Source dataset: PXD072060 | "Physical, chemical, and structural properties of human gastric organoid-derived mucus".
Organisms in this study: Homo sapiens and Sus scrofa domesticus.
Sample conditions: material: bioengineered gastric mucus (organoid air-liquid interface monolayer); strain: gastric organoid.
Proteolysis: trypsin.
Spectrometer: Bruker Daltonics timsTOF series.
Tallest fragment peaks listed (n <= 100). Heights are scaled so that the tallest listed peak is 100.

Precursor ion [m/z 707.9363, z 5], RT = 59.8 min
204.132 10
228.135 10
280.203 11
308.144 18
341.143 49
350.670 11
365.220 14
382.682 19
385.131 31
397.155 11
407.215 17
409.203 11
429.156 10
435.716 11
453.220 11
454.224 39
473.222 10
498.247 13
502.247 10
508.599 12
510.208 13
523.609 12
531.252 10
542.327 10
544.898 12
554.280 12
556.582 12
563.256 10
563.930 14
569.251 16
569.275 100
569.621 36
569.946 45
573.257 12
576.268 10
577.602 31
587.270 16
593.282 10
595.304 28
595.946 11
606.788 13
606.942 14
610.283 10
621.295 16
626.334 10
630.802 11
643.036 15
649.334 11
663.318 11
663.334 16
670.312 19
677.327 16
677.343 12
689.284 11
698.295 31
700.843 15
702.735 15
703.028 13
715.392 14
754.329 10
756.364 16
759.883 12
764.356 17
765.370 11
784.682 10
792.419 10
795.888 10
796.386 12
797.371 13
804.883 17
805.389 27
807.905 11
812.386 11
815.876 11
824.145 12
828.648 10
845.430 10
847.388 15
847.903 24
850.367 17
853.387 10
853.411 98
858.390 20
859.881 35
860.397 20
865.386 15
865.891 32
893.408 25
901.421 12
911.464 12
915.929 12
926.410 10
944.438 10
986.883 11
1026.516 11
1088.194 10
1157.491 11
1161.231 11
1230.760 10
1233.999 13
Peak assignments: 649.334 [y5]; 764.356 [y6]; 382.682 [y6^2+]; 893.408 [y7]; 756.364 [y13^2+]; 804.883 [y14^2+]; 853.411 [y15^2+]; 569.275 [y15^3+]; 385.131 [b3]; 569.251 [b5]; 698.295 [b6]; 797.371 [b7]; 926.410 [b8]; 677.327 [b12^2+]; 573.257 [b15^3+]; 915.929 [b16^2+]; 795.888 [y14-H2O^2+]; 901.421 [y16-NH3^2+]; 576.268 [b10-H2O^2+]; 850.367 [b15-H2O^2+]; 796.386 [y14-H2O^2+ isotope]; 805.389 [y14^2+ isotope]
Peptide call: SHC[+57.0215]IAEVEKDAIPENLPPLTADFAEDKDVC[+57.0215]K with an aluminium ion in place of three protons (+23.958 Da) (unlocalised) [0.40]
Observed mass: 3534.645 Da